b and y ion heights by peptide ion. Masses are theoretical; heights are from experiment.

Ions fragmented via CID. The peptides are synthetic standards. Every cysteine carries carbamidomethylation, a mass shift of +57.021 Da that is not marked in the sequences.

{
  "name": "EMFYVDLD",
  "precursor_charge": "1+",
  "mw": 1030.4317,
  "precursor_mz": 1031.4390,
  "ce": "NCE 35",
  "data": {"408.159": [4, "b3"], "461.224": [2, "y4"], "571.222": [6, "b4"], "624.288": [10, "y5"], "670.291": [25, "b5"], "771.356": [9, "y6"], "785.317": [19, "b6"], "898.401": [100, "b7"]}
}

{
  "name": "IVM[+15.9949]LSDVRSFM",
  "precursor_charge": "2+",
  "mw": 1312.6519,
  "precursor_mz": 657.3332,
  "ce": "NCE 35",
  "data": {"213.160": [12, "b2"], "297.127": [4, "y2"], "360.195": [36, "b3"], "384.159": [4, "y3"], "421.197": [1, "y7^2+"], "465.758": [3, "b8^2+"], "473.279": [15, "b4"], "509.273": [10, "b9^2+"], "540.260": [26, "y4"], "551.257": [100, "y9^2+"], "560.311": [21, "b5"], "582.808": [34, "b10^2+"], "600.791": [29, "y10^2+"], "639.328": [58, "y5"], "675.338": [7, "b6"], "754.355": [26, "y6"], "774.407": [11, "b7"], "841.387": [42, "y7"], "930.508": [15, "b8"], "954.471": [37, "y8"], "1017.540": [12, "b9"], "1101.507": [73, "y9"], "1164.608": [10, "b10"]}
}

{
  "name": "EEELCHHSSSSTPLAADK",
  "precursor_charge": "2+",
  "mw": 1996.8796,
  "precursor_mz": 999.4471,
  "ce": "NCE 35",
  "data": {"333.177": [7, "y3"], "404.214": [12, "y4"], "600.796": [2, "y12^2+"], "614.351": [60, "y6"], "669.326": [12, "y13^2+"], "715.398": [14, "y7"], "749.341": [21, "y14^2+"], "798.309": [29, "b6"], "802.430": [12, "y8"], "805.883": [29, "y15^2+"], "833.362": [24, "b15^2+"], "868.881": [33, "b16^2+"], "870.404": [31, "y16^2+"], "889.463": [24, "y9"], "926.394": [100, "b17^2+"], "935.368": [76, "b7"], "976.495": [31, "y10"], "1022.400": [10, "b8"], "1063.527": [81, "y11"], "1109.432": [10, "b9"], "1196.464": [7, "b10"], "1200.585": [69, "y12"], "1283.496": [5, "b11"], "1337.644": [33, "y13"], "1384.543": [19, "b12"], "1497.675": [10, "y14"], "1594.680": [17, "b14"], "1665.717": [19, "b15"], "1736.754": [7, "b16"], "1851.781": [7, "b17"]}
}

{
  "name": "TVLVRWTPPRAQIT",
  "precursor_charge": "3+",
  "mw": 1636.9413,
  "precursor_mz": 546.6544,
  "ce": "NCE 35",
  "data": {"201.123": [5, "b2"], "314.207": [1, "b3"], "391.730": [7, "y7^2+"], "428.756": [11, "b7^2+"], "432.245": [3, "y4"], "477.282": [1, "b8^2+"], "525.808": [5, "b9^2+"], "535.293": [6, "y9^2+"], "613.344": [2, "y10^2+"], "662.878": [8, "y11^2+"], "685.399": [3, "y6"], "703.407": [20, "b12^2+"], "719.420": [100, "y12^2+"], "755.456": [1, "b6"], "759.949": [39, "b13^2+"], "782.452": [11, "y7"], "856.504": [3, "b7"]}
}

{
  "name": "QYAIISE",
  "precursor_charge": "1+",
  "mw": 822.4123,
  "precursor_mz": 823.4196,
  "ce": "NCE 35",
  "data": {"235.092": [3, "y2"], "292.129": [9, "b2"], "348.177": [25, "y3"], "363.166": [30, "b3"], "461.261": [27, "y4"], "476.250": [68, "b4"], "532.298": [10, "y5"], "589.334": [100, "b5"], "676.366": [35, "b6"], "695.361": [3, "y6"]}
}

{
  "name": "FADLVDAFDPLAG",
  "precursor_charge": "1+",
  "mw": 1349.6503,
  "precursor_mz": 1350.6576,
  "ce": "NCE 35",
  "data": {"472.240": [2, "y5"], "546.292": [4, "b5"], "619.309": [1, "y6"], "661.319": [4, "b6"], "690.346": [2, "y7"], "732.356": [7, "b7"], "805.373": [4, "y8"], "879.425": [15, "b8"], "904.441": [4, "y9"], "994.452": [41, "b9"], "1091.504": [2, "b10"], "1204.589": [21, "b11"], "1275.626": [100, "b12"]}
}

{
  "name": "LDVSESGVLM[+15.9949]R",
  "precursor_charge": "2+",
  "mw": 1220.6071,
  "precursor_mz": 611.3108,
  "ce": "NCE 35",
  "data": {"229.118": [11, "b2"], "322.154": [17, "y2"], "328.187": [16, "b3"], "404.205": [1, "y7^2+"], "415.219": [10, "b4"], "435.238": [58, "y3"], "447.721": [3, "y8^2+"], "497.255": [60, "y9^2+"], "534.307": [15, "y4"], "544.261": [29, "b5"], "554.769": [3, "y10^2+"], "591.328": [69, "y5"], "631.293": [14, "b6"], "678.360": [97, "y6"], "688.315": [7, "b7"], "787.383": [28, "b8"], "807.403": [48, "y7"], "894.435": [100, "y8"], "900.467": [13, "b9"], "993.503": [27, "y9"], "1047.503": [12, "b10"], "1108.530": [4, "y10"]}
}

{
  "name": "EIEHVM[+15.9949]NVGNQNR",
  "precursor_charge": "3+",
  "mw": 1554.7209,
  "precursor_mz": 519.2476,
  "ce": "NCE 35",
  "data": {"266.135": [1, "y4^2+"], "289.162": [3, "y2"], "294.646": [5, "y5^2+"], "344.180": [4, "y6^2+"], "401.202": [4, "y7^2+"], "417.220": [4, "y3"], "435.195": [2, "b7^2+"], "474.719": [2, "y8^2+"], "484.729": [21, "b8^2+"], "513.240": [3, "b9^2+"], "531.263": [10, "y4"], "570.261": [1, "b10^2+"], "588.285": [100, "y5"], "634.290": [1, "b11^2+"], "657.304": [5, "y11^2+"], "687.353": [2, "y6"], "801.396": [2, "y7"], "869.382": [2, "b7"]}
}